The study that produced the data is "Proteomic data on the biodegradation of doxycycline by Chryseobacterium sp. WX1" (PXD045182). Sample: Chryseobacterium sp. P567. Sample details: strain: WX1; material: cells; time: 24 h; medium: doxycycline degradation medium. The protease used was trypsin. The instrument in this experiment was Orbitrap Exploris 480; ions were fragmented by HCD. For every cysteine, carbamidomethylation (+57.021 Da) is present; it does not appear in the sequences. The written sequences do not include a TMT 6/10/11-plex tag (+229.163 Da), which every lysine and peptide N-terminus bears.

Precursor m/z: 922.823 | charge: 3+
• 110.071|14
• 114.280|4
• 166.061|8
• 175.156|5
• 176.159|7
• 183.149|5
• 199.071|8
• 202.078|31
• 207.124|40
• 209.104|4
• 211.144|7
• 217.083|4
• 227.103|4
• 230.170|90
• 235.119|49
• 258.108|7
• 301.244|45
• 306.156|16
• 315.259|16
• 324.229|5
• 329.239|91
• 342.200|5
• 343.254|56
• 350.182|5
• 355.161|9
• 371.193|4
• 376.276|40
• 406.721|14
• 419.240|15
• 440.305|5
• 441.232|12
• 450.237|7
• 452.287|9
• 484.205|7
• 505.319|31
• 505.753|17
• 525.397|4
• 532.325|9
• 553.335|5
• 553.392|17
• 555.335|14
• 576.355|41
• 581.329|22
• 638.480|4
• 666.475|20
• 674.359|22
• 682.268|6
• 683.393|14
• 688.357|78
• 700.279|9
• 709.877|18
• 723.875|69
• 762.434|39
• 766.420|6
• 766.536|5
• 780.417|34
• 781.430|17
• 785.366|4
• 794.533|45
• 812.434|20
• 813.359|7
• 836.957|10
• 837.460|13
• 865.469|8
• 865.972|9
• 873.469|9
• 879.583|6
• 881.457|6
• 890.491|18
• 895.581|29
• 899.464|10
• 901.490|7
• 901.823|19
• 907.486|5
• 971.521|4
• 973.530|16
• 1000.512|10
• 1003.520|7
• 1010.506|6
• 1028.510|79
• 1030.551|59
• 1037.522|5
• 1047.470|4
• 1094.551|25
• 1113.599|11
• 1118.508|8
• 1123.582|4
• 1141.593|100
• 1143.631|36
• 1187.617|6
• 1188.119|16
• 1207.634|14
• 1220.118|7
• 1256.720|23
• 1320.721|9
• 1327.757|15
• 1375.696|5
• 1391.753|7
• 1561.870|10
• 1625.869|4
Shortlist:
1. VPEQESELPHALLGM[Oxidation]QWAEK - 99%
Share of listed intensity explained: 73%; Measured neutral mass: 2765.447 Da
Annotated peaks:
110.07: immonium H
183.15: LP-CO internal
199.07: ES-H2O internal
207.12: PH-CO internal
209.10: HA internal
211.14: LP internal
217.08: ES internal
227.10: PE internal
230.17: cleaved tag
235.12: PH internal
258.11: EQ internal
301.24: a1
306.16: PHA internal
329.24: b1
355.16: PEQ internal
376.28: y1
419.24: LPHA internal
484.21: PEQE internal
505.32: y2
532.33: PHALL internal
555.34: b3
576.36: y3
683.39: b4
688.36: b10^2
700.28: PEQESE internal
723.88: b11^2
762.43: y4
780.42: b12^2
812.43: b5
836.96: b13^2
837.46: b13^2 M+1
865.47: b14^2
865.97: b14^2 M+1
873.47: y5-NH3
881.46: b6-H2O
890.49: y5
899.46: b6
901.49: parent-CH4SO^3
901.82: parent-CH4SO^3 M+1
973.53: y6-CH4SO
1000.51: a7
1010.51: b7-H2O
1028.51: b7
1030.55: y7-CH4SO
1037.52: y6
1094.55: y7
1113.60: a8
1123.58: b8-H2O
1141.59: b8
1143.63: y8-CH4SO
1207.63: y8
1256.72: y9-CH4SO
1320.72: y9
1327.76: y10-CH4SO
1375.70: b10
1391.75: y10
1561.87: y12-CH4SO
1625.87: y12